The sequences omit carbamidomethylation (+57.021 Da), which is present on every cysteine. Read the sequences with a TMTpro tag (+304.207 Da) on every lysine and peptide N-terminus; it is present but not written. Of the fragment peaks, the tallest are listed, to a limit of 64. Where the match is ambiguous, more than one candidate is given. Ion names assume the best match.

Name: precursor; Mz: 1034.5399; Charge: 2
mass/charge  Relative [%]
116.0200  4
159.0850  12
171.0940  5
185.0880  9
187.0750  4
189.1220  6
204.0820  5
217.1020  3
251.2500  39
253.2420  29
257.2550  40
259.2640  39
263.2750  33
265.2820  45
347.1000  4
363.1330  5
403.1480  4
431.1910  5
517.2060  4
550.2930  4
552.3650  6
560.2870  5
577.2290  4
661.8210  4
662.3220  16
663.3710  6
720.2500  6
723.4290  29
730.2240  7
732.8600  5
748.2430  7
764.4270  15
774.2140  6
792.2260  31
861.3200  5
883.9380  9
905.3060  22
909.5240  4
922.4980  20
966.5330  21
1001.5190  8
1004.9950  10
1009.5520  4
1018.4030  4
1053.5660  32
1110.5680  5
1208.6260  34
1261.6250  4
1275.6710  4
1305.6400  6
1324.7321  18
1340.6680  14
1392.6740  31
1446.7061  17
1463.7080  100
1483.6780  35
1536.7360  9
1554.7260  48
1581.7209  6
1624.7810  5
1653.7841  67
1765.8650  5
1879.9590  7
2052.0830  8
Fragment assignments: 189.1220: y2, 347.1000: ADC internal, 550.2930: b2, 663.3710: b3, 764.4270: b4, 922.4980: b6, 1208.6260: b9, 1305.6400: b10-H2O, 1483.6780: b11, 1536.7360: b12-H2O, 1554.7260: b12, 1653.7841: b13, 1879.9590: b15
Proposed sequence: NMITGTSQADCAVLIVA (prob. 99%)
Mods: only the fixed ones
Formula: C81[13C]7H151N21[15N]2O29S2
Calculated monoisotopic mass: 2067.0665 Da
Matched intensity: 26%
Cleavages seen: 9 of 16
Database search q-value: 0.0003
Observed mass: 2067.065 Da
Residues the ladder does not order: N1-M2, G5-T6, S7-A9, D10-C11, V16-A17

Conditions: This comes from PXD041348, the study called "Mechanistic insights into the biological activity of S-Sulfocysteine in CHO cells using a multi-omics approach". Sample origin: Cricetulus griseus. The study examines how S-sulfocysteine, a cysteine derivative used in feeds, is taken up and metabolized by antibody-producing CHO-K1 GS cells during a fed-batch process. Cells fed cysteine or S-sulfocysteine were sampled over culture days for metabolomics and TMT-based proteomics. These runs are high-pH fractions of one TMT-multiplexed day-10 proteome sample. The proteins were cleaved with trypsin. Mass spectrometer used: timsTOF Pro.